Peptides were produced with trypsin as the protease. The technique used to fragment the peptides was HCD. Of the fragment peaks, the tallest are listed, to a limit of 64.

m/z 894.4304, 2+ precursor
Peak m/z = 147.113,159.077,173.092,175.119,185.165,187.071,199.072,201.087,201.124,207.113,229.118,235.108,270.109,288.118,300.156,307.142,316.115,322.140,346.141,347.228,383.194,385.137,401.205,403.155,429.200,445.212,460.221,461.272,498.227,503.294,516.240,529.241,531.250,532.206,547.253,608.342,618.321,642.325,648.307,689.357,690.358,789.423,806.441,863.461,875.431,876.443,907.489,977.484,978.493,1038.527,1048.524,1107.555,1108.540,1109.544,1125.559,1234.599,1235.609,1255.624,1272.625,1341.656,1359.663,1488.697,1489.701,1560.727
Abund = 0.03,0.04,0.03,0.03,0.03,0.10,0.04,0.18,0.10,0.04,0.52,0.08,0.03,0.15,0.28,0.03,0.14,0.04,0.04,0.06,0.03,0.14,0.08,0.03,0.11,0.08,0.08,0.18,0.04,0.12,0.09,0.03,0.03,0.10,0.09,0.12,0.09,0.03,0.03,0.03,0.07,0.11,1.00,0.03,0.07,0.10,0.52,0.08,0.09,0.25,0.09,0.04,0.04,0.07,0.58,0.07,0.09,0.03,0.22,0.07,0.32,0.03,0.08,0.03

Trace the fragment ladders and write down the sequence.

For precursor m/z 894.4304 and charge 2+: neutral mass 1786.846 Da.

Start at 19.018 (water plus a proton) and follow the y series from the C-terminus:
y1 147.113: +128.095 = K
y3 347.228: +200.115 = a gap that fits L/I + S, or T + V (order open)
y4 461.272: +114.044 = N
y5 608.342: +147.070 = F
y7 806.441: +198.099 = a gap that fits P + T (order open)
y8 907.489: +101.048 = T
y9 1038.527: +131.038 = M
y10 1125.559: +87.032 = S
y11 1272.625: +147.066 = F
y12 1359.663: +87.038 = S
y13 1488.697: +129.034 = E
Difference between MH+ and the last y ion: 299.16 = a gap that fits L/I + W (order open)

Starting from a proton (1.007), the b series reads from the N-terminus:
b2 229.118: +228.111 = a gap that fits D + L/I, or E + V, or M + P (order open)
b3 300.156: +71.038 = A
b4 429.200: +129.044 = E

These singly charged ions give only part of the sequence: [228.111 Da]AESFSMT[198.099 Da]FN[200.115 Da]K.

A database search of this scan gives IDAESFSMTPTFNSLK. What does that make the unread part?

228.111 = ID (calculated 228.111)
198.099 = PT (calculated 198.100)
200.115 = SL (calculated 200.116)
The whole peptide comes to 1786.845 Da, against 1786.846 measured.

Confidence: 0.99
Fragment ions: {"147.113": "y1", "159.077": "int(DA-28)", "173.092": "int(AE-28)", "187.071": "int(DA)", "201.087": "int(AE)", "201.124": "a2", "207.113": "int(SF-28)", "229.118": "b2", "235.108": "int(SF)", "270.109": "int(AES-18)", "288.118": "int(AES)", "300.156": "b3", "316.115": "int(DAE)", "322.140": "int(SFS)", "347.228": "y3", "401.205": "a4", "429.200": "b4", "460.221": "int(PTFN)", "461.272": "y4", "547.253": "int(PTFNS)", "608.342": "y5", "789.423": "y7-17", "806.441": "y7", "907.489": "y8", "1038.527": "y9", "1107.555": "y10-18", "1108.540": "y10-17", "1125.559": "y10", "1272.625": "y11", "1341.656": "y12-18", "1359.663": "y12", "1488.697": "y13"}